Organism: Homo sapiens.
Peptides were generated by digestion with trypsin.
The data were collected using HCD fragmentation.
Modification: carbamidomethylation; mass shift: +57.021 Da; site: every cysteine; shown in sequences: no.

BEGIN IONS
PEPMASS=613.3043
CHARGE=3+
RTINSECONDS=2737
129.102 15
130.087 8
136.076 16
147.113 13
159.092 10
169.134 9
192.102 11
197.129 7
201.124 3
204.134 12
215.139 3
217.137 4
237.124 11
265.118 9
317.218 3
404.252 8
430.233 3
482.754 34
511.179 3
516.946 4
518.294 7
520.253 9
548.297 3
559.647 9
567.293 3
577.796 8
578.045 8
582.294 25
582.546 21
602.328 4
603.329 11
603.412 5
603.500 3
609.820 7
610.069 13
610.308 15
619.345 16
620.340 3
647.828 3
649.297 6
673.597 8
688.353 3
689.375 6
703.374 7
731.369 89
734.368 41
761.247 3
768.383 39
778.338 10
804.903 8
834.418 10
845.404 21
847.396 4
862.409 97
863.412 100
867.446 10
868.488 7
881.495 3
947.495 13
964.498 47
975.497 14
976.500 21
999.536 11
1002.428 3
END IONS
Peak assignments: y1 +K (147.11); y2 +G (204.13); y3 +L (317.22); y4 +S (404.25); y5 +N (518.29); y6 +T (619.35); y7 +N(+0.98) (734.37); y8 +E (863.41); y9 +I (976.50); b2 +SL (201.12); b6 (602.33); b7 +E (731.37); b8 +M (862.41); b9 +I (975.50); y1-H2O (129.10); y1-NH3 (130.09); y8-H2O (845.40); a7 (703.37); a8 (834.42); a9 (947.50)
Sequence: SLRSSAEMIEN(+0.98)TNSLGK
P(correct): 0.99
Formula: C74H128N22O30S
Explained intensity: 53%
Backbone bonds with an ion: 12 of 16
From protein: Zinc finger MYM-type protein 4 (ZMYM4, Q5VZL5)
Position in protein: 536-552
Protein's organism: Homo sapiens
Neutral mass: 1836.891 Da